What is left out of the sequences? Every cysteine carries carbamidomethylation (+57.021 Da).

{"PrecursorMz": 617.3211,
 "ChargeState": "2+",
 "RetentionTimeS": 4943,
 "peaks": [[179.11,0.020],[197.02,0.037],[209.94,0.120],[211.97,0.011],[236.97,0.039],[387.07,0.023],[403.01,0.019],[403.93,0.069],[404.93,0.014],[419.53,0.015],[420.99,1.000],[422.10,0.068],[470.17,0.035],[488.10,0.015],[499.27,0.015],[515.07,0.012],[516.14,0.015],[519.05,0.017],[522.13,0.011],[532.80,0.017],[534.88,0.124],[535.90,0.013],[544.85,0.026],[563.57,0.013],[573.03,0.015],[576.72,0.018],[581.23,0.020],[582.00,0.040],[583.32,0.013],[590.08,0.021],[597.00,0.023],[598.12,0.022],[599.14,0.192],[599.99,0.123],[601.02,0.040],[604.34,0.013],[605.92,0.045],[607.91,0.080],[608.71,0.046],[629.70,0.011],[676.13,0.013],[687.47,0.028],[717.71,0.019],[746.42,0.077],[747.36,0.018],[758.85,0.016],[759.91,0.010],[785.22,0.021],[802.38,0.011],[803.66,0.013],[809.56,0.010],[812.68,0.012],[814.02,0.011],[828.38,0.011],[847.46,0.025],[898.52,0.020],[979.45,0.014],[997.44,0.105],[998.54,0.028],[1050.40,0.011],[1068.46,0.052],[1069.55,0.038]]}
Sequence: DVATTPAELVAF
Posterior probability: 90%
Next best: none close
Calculated mass: 1232.6289 Da; Specificity: one end was not made by the enzyme; Order not fixed by the main ion series: D1-T4, P6-E8, L9-V10
Fragment ions:
197.02 → b2-H2O
236.97 → y2
387.07 → b4
470.17 → b5-H2O
746.42 → y7
747.36 → y7 isotope
785.22 → b8
847.46 → y8
997.44 → b10
998.54 → b10 isotope
1068.46 → b11
1069.55 → b11 isotope

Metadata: Digestion: trypsin. Dissociation method: CID. Expect fragment mass errors of up to 0.5 m/z.